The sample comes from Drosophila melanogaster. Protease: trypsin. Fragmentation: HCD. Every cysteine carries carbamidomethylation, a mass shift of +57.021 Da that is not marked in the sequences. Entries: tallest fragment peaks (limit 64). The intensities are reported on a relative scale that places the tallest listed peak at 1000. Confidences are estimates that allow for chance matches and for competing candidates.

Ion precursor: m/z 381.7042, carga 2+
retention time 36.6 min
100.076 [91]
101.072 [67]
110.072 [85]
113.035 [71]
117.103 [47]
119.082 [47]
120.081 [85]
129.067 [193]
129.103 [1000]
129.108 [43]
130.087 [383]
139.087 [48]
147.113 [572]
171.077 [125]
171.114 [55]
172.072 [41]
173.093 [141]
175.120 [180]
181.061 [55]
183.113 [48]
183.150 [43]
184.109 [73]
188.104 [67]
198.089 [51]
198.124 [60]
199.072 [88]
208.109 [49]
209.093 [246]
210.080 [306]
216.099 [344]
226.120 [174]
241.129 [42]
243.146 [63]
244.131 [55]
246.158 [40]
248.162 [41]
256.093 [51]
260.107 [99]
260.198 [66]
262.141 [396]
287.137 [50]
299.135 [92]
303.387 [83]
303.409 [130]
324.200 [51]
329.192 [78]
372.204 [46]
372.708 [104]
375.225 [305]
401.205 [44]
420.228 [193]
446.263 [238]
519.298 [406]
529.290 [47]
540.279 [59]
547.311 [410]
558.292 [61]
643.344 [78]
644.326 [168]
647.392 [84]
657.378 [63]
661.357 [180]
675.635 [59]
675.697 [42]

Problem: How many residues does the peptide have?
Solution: The peptide is 7 residues long.

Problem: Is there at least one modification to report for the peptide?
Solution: None to report.

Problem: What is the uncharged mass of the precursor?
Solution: Take the m/z, subtract 1.00728, multiply what remains by 2, and you get 761.394 Da.

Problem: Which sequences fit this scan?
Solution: TNTALDK
Reliability: confident

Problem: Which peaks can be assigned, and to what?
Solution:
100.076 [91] [n/a]
101.072 [67] [n/a]
110.072 [85] [n/a]
113.035 [71] [n/a]
117.103 [47] [n/a]
119.082 [47] [n/a]
120.081 [85] [n/a]
129.067 [193] [n/a]
129.103 [1000] [y1-H2O]
129.108 [43] [n/a]
130.087 [383] [y1-NH3]
139.087 [48] [n/a]
147.113 [572] [y1]
171.077 [125] [n/a]
171.114 [55] [n/a]
172.072 [41] [n/a]
173.093 [141] [n/a]
175.120 [180] [n/a]
181.061 [55] [n/a]
183.113 [48] [n/a]
183.150 [43] [n/a]
184.109 [73] [n/a]
188.104 [67] [a2]
198.089 [51] [b2-H2O]
198.124 [60] [n/a]
199.072 [88] [b2-NH3]
208.109 [49] [n/a]
209.093 [246] [n/a]
210.080 [306] [n/a]
216.099 [344] [b2]
226.120 [174] [n/a]
241.129 [42] [n/a]
243.146 [63] [n/a]
244.131 [55] [y2-H2O]
246.158 [40] [n/a]
248.162 [41] [n/a]
256.093 [51] [n/a]
260.107 [99] [n/a]
260.198 [66] [n/a]
262.141 [396] [y2]
287.137 [50] [NTA internal]
299.135 [92] [b3-H2O]
303.387 [83] [n/a]
303.409 [130] [n/a]
324.200 [51] [n/a]
329.192 [78] [n/a]
372.204 [46] [n/a]
372.708 [104] [n/a]
375.225 [305] [y3]
401.205 [44] [TALD internal]
420.228 [193] [n/a]
446.263 [238] [y4]
519.298 [406] [n/a]
529.290 [47] [n/a]
540.279 [59] [n/a]
547.311 [410] [y5]
558.292 [61] [n/a]
643.344 [78] [y6-H2O]
644.326 [168] [y6-NH3]
647.392 [84] [n/a]
657.378 [63] [n/a]
661.357 [180] [y6]
675.635 [59] [n/a]
675.697 [42] [n/a]

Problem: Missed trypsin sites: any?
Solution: Count: 0.

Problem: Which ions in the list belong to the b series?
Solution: b2.